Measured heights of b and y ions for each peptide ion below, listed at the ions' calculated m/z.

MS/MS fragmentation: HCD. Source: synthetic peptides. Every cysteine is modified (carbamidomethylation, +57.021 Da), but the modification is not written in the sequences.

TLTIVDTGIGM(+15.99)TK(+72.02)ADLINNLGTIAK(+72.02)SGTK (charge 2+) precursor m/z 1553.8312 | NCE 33
147.113 20 y1
215.139 70 b2
248.160 7 y2
305.182 24 y3
316.187 58 b3
392.214 92 y4
429.271 19 b4
528.339 13 b5
592.330 55 y5
663.367 100 y6
744.414 6 b7
776.451 26 y7
801.435 14 b8
877.499 24 y8
914.519 7 b9
934.520 90 y9
1047.604 30 y10
1118.576 7 b11
1161.647 25 y11
1275.690 52 y12
1388.774 19 y13
1501.858 10 y14
1616.885 14 y15
1687.922 13 y16

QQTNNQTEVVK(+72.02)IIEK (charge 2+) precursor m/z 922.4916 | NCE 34
147.113 69 y1
257.124 34 b2
276.155 67 y2
358.172 14 b3
389.239 100 y3
472.215 35 b4
502.324 65 y4
702.440 89 y5
801.508 66 y6
900.576 38 y7
1029.619 39 y8
1130.667 76 y9
1258.725 35 y10
1372.768 19 y11
1486.811 21 y12
1587.859 40 y13

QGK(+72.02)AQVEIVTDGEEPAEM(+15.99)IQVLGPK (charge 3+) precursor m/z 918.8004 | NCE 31
147.113 13 y1
186.087 9 b2
244.166 19 y2
293.153 3 b5^2+
301.187 61 y3
321.203 1 y6^2+
342.687 3 b6^2+
386.203 23 b3
407.209 15 b7^2+
414.271 41 y4
451.262 3 y8^2+
457.241 17 b4
463.751 14 b8^2+
513.340 26 y5
551.302 3 y10^2+
563.809 2 b10^2+
585.299 20 b5
599.829 100 y11^2+
621.322 1 b11^2+
641.398 23 y6
649.833 1 b12^2+
664.350 2 y12^2+
684.367 21 b6
714.354 7 b13^2+
754.482 14 y7
813.410 47 b7
814.895 3 y15^2+
865.419 1 y16^2+
901.518 30 y8
926.494 37 b8
1025.563 23 b9
1030.560 13 y9
1101.597 15 y10
1126.610 6 b10
1149.580 1 y21^2+
1171.065 3 b21^2+
1198.650 89 y11
1241.637 6 b11
1256.118 3 b23^2+
1304.644 1 b24^2+
1327.693 14 y12
1456.735 1 y13
1513.757 2 y14
1556.744 5 b14
1724.834 1 b16
1729.831 1 y16
1828.900 1 y17

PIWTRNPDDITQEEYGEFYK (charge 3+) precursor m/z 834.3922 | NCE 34
147.113 37 y1
211.144 53 b2
310.176 45 y2
397.223 7 b3
457.245 37 y3
548.265 61 b9^2+
643.309 38 y5
654.372 8 b5
768.415 20 b6
806.372 43 y6
935.415 25 y7
980.495 20 b8
1052.977 13 y17^2+
1064.457 42 y8
1095.522 100 b9
1146.016 31 y18^2+
1192.516 18 y9
1202.558 13 y19^2+
1208.606 21 b10
1293.563 25 y10
1309.654 9 b11
1437.712 7 b12

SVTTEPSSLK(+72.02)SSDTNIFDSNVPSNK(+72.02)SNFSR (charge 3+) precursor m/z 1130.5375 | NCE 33
175.119 15 y1
187.108 7 b2
262.151 7 y2
288.155 6 b3
523.262 3 y4
554.773 12 y9^2+
610.294 14 y5
810.410 5 y6
860.418 6 b16^2+
924.453 6 y7
1011.485 9 y8
1108.538 100 y9
1207.607 8 y10
1321.650 5 y11
1670.777 6 y14

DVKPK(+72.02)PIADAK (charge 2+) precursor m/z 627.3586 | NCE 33
147.113 16 y1
215.103 3 b2
218.150 41 y2
320.687 1 b5^2+
333.177 5 y3
343.198 2 b3
369.213 1 b6^2+
404.214 5 y4
440.250 3 b4
456.263 23 y8^2+
520.311 30 y9^2+
569.845 8 y10^2+
614.351 58 y6
640.366 8 b5
814.467 7 y7
850.503 2 b7
911.520 100 y8
921.540 3 b8
1036.567 13 b9
1039.615 8 y9
1107.604 2 b10

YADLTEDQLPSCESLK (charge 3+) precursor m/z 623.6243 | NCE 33
147.113 7 y1
235.108 5 b2
260.197 2 y2
347.229 7 y3
350.135 17 b3
410.697 31 y7^2+
463.219 4 b4
467.239 1 y8^2+
476.271 3 y4
564.266 6 b5
636.302 8 y5
693.309 6 b6
723.334 21 y6
808.336 5 b7
820.387 100 y7
933.471 5 y8
936.395 6 b8
1176.557 1 y10

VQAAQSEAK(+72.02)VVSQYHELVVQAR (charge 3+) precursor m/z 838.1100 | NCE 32
175.119 16 y1
228.134 100 b2
246.156 7 y2
299.171 55 b3
370.208 17 b4
374.215 11 y3
473.283 15 y4
476.272 3 y8^2+
493.251 1 b9^2+
498.267 4 b5
557.804 1 y9^2+
572.352 14 y5
585.299 1 b6
592.320 1 b11^2+
621.833 1 y10^2+
665.349 10 y11^2+
685.436 9 y6
714.342 1 b7
714.883 13 y12^2+
764.418 16 y13^2+
781.396 1 b14^2+
785.379 1 b8
814.478 16 y7
864.476 16 y14^2+
899.994 14 y15^2+
951.537 16 y8
964.515 7 y16^2+
985.495 2 b9
1008.031 22 y17^2+
1020.523 1 b18^2+
1072.061 3 y18^2+
1084.563 1 b10
1107.579 6 y19^2+
1114.600 9 y9
1134.087 2 b20^2+
1143.098 25 y20^2+
1242.659 6 y10
1329.691 29 y11
1428.759 20 y12
1527.828 10 y13
1727.944 2 y14
1798.981 1 y15

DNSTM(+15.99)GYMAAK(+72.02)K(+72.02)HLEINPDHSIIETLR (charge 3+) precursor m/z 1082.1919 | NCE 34
175.119 26 y1
230.077 42 b2
288.203 6 y2
317.109 12 b3
389.251 22 y3
418.157 4 b4
484.780 14 y8^2+
518.293 16 y4
590.820 18 y10^2+
622.214 3 b6
631.377 24 y5
647.841 7 y11^2+
704.383 7 y12^2+
744.461 18 y6
768.904 4 y13^2+
785.277 4 b7
825.446 5 y14^2+
831.493 36 y7
893.976 26 y15^2+
968.552 84 y8
994.034 27 y16^2+
1083.579 10 y9
1094.092 18 y17^2+
1129.611 32 y18^2+
1165.129 35 y19^2+
1180.632 100 y10
1230.649 51 y20^2+
1294.675 59 y11
1312.181 12 y21^2+
1340.692 32 y22^2+
1407.759 34 y12
1414.209 5 y23^2+
1536.802 33 y13
1649.886 25 y14
1786.945 19 y15
1987.061 3 y16

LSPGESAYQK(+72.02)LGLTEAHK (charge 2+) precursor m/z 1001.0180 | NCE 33
147.113 14 y1
201.123 12 b2
284.172 41 y2
355.209 22 y3
484.240 26 b5
484.251 26 y4
585.299 32 y5
680.367 5 y11^2+
698.383 10 y6
755.405 89 y7
868.489 64 y8
900.960 100 y16^2+
933.431 27 b9
944.476 13 y17^2+
1068.605 60 y9
1196.663 38 y10
1359.727 56 y11
1430.764 25 y12
1517.785 32 b14
1517.796 32 y13
1646.827 6 b15
1646.838 6 y14
1703.860 8 y15
1800.913 5 y16

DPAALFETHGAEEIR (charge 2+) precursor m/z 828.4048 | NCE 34
175.119 62 y1
213.087 20 b2
284.124 69 b3
288.203 26 y2
355.161 74 b4
406.206 5 y7^2+
417.246 10 y3
456.730 4 y8^2+
468.245 34 b5
521.252 3 y9^2+
546.288 5 y4
594.786 13 y10^2+
615.314 10 b6
617.325 6 y5
651.328 11 y11^2+
674.347 43 y6
686.846 11 y12^2+
722.365 5 y13^2+
744.356 18 b7
770.891 20 y14^2+
811.406 40 y7
845.404 3 b8
912.453 53 y8
982.463 3 b9
1041.496 65 y9
1110.521 2 b11
1188.564 100 y10
1239.564 4 b12
1301.648 55 y11
1368.607 4 b13
1372.686 28 y12
1443.723 12 y13

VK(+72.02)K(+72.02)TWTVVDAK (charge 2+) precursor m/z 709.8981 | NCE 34
147.113 66 y1
218.150 76 y2
300.192 100 b2
333.177 49 y3
432.245 42 y4
500.308 38 b3
531.314 28 y5
601.356 8 b4
632.361 30 y6
636.845 5 b10^2+
660.364 21 y10^2+
787.435 5 b5
818.441 45 y7
919.488 81 y8
1119.604 87 y9